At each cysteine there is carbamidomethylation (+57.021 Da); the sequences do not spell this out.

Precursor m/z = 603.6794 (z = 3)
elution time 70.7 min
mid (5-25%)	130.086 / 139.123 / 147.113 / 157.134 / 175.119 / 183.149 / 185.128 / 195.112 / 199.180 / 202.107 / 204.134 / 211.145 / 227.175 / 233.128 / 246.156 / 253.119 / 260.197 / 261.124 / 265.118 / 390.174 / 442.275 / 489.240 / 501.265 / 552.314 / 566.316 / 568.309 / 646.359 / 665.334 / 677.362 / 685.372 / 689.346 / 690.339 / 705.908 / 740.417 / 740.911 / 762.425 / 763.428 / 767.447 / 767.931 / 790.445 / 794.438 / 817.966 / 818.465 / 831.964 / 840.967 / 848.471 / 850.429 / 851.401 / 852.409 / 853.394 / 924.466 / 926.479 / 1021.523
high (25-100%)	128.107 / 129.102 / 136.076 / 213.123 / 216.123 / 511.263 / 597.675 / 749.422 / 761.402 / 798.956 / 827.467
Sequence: (ac)-LGVSIREELLRPQEK
Match confidence: 75%
Assignments: 147.11 y1, 501.27 y4, 442.28 y7++, 705.91 y11++, 749.42 y12++, 798.96 y13++, 827.47 y14++, 213.12 b2, 767.45 b13++, 831.96 b14++, 129.10 y1-H2O, 130.09 y1-NH3, 740.42 y12-H2O++, 740.91 y12-NH3++, 790.45 y13-NH3++, 818.47 y14-H2O++, 195.11 b2-H2O, 128.11 a1, 185.13 a2, 597.68 precursor-H2O+++, 199.18 internal-LL-CO, 227.18 internal-LL, 511.26 internal-RPQE

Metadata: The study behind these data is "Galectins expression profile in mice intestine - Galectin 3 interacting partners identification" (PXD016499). organism=Mus musculus. Recorded for this sample: strain: C57BL/6; material: jejunum enterocytes. Peptides were generated by digestion with trypsin. The data were collected using HCD fragmentation.